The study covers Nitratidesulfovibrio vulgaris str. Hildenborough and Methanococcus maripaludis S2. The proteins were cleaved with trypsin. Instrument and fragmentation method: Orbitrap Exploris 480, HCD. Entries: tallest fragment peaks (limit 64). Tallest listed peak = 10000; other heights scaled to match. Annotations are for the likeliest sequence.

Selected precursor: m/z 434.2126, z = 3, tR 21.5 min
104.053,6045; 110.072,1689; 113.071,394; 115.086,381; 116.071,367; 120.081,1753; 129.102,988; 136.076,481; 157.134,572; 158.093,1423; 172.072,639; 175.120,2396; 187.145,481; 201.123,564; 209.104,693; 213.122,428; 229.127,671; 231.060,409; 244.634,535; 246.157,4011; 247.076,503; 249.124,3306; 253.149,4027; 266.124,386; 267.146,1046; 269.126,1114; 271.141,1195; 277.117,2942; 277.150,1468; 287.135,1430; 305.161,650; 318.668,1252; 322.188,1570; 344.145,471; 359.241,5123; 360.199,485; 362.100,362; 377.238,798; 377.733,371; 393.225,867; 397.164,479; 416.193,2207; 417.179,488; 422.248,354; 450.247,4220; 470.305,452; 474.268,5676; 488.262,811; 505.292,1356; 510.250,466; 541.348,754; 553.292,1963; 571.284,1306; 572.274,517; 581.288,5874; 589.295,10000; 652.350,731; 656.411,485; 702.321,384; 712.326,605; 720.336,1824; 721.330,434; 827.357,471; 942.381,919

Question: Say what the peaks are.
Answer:
mz,ion
104.053,immonium M
110.072,immonium H
157.134,a2
158.093,y1-NH3
175.120,y1
209.104,int. HA
229.127,y2-NH3
231.060,int. DD
246.157,y2
247.076,int. MD
266.124,int. HAG
322.188,b3
344.145,int. DDL
359.241,y3
362.100,int. MDD
393.225,b4
397.164,int. HAGM
450.247,b5
474.268,y4
553.292,a6
571.284,y5-H2O
572.274,y5-NH3
581.288,b6
589.295,y5
702.321,y6-H2O
712.326,b7
720.336,y6
827.357,b8
942.381,b9

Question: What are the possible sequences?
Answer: ALHAGMMDDLAR
How sure: confident

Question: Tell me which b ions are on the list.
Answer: b3, b4, b5, b6, b7, b8 and b9.

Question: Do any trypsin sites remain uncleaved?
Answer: No missed sites.

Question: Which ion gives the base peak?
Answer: mz=589.295; ion=y5; description=the last 5 residues (DDLAR), charge 1+

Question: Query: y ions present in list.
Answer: y1, y2, y3, y4, y5 and y6.